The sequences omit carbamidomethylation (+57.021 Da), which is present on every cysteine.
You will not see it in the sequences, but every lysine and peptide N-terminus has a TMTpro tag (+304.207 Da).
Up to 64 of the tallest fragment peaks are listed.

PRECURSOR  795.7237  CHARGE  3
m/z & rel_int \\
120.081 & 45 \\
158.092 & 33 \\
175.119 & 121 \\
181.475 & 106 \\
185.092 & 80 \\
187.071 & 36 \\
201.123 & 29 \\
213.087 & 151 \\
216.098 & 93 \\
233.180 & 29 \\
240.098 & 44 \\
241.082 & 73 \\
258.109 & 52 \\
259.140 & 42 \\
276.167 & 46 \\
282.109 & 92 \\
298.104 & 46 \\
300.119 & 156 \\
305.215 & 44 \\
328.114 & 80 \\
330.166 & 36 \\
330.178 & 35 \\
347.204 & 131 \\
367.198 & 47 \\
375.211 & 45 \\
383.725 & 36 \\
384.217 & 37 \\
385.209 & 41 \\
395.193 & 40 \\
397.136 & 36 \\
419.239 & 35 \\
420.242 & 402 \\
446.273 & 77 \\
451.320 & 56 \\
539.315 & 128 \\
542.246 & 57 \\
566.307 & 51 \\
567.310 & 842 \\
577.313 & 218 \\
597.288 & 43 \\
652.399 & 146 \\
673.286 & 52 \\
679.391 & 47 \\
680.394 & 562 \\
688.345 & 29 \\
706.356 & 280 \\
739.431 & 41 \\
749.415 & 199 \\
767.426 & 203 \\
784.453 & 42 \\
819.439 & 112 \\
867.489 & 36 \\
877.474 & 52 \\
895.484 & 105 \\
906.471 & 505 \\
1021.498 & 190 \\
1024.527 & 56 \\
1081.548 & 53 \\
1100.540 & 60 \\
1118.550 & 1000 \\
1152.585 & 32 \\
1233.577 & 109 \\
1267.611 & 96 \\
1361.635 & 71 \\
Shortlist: {"DFLSQEGADPDSIEMVATR": 0.99}
Modified residues: only the fixed ones; Formula: C95[13C]7H162N24[15N]2O37S; Calculated monoisotopic mass: 2384.1490 Da; Error: +0.1 ppm; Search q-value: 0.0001; Protein match: Laminin subunit beta-2 (Lamb2, Q61292); Species: Mus musculus; Precursor neutral mass: 2384.149 Da
Matched peaks: immonium F (120.08); y1-NH3 (158.09); y1 (175.12); int(DP-CO) (185.09); int(EG) (187.07); int(LS) (201.12); int(DP) (213.09); int(SQ) (216.10); int(QE-H2O) (240.10); int(QE) (258.11); y2-NH3 (259.14); y2 (276.17); int(PDS-H2O) (282.11); int(PDS) (300.12); intact tag (305.22); int(DPD) (328.11); int(SIE) (330.17); y3-NH3 (330.18); y3 (347.20); b1 (420.24); y4 (446.27); a2 (539.32); int(PDSIE) (542.25); b2 (567.31); y5 (577.31); a3 (652.40); int(PDSIEM) (673.29); b3 (680.39); y6-H2O (688.35); y6 (706.36); a4 (739.43); b4-H2O (749.42); b4 (767.43); y7 (819.44); a5 (867.49); b5-H2O (877.47); b5 (895.48); y8 (906.47); y9 (1021.50); b6 (1024.53); b7 (1081.55); y10-H2O (1100.54); y10 (1118.55); b8 (1152.59); y11 (1233.58); b9 (1267.61); y13 (1361.64)

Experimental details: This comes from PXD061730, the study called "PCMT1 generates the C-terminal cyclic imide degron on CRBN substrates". Organisms in this study: Homo sapiens and Mus musculus. Digestion enzyme: trypsin. How were the spectra acquired? On Orbitrap Eclipse, using HCD.